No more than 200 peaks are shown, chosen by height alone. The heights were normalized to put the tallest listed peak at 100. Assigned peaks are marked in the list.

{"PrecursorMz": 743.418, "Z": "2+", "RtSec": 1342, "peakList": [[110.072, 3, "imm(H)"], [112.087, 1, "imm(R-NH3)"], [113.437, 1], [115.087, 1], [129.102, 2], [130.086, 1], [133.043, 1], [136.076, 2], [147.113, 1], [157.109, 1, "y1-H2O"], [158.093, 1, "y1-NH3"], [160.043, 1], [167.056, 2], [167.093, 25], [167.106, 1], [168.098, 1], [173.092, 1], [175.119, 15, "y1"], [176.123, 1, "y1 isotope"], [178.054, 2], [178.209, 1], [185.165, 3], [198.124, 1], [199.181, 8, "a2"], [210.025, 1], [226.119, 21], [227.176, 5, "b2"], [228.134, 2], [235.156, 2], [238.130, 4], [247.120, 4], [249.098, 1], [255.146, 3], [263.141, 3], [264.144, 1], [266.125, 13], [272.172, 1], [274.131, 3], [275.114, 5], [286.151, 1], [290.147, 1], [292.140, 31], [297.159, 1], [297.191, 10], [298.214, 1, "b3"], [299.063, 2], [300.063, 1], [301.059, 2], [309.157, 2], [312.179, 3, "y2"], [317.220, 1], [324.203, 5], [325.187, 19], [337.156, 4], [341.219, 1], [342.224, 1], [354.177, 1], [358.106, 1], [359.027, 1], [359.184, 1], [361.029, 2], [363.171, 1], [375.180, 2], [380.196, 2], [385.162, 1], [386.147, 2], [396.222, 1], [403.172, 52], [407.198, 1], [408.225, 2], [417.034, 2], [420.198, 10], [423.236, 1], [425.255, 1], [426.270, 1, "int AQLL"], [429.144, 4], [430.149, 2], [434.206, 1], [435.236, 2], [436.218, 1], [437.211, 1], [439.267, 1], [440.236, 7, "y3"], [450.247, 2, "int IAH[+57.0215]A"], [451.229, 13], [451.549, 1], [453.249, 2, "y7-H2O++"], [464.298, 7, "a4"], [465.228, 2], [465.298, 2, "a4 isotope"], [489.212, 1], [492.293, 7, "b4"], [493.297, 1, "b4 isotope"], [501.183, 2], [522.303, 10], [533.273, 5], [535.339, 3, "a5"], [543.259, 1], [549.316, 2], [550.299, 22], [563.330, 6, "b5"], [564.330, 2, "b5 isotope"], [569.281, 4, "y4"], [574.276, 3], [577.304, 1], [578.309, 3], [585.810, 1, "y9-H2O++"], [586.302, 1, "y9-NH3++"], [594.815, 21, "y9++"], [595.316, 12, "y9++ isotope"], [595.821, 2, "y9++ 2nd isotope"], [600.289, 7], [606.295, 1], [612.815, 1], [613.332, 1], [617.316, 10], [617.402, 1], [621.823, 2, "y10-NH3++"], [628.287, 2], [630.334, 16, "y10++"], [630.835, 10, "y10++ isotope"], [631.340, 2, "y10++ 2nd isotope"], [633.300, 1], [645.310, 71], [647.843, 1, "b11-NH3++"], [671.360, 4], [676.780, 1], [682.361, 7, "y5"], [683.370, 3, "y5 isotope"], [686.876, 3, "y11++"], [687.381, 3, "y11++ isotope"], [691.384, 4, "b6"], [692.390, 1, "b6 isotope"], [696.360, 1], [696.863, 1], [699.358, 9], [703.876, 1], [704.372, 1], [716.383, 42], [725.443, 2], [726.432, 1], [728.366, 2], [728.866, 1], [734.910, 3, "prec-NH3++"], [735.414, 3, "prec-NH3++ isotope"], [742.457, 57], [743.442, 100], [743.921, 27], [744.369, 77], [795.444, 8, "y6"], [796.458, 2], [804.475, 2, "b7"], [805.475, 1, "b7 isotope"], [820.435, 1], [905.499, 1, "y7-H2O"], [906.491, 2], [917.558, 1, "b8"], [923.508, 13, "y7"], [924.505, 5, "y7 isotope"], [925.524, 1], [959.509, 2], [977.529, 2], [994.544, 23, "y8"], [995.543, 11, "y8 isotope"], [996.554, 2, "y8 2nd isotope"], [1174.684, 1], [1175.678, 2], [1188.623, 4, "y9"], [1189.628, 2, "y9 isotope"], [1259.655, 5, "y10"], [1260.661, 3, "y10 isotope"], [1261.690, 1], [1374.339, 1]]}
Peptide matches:
1. IIAH[+57.0215]AQLLEQHR, 90%
Calculated monoisotopic mass: 1484.8212 Da
Bonds covered: 11 of 11
Measured neutral mass: 1484.821 Da
Residues the ladder does not order: none

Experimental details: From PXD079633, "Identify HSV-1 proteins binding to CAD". The sample comes from Homo sapiens. Sample conditions: strain: HEK293T; material: cell lysate; genotype: overexpression of Flag-tagged CAD; treatment: HSV-1 infection. Digested with trypsin. The spectra come from Q Exactive, and fragmentation was by HCD.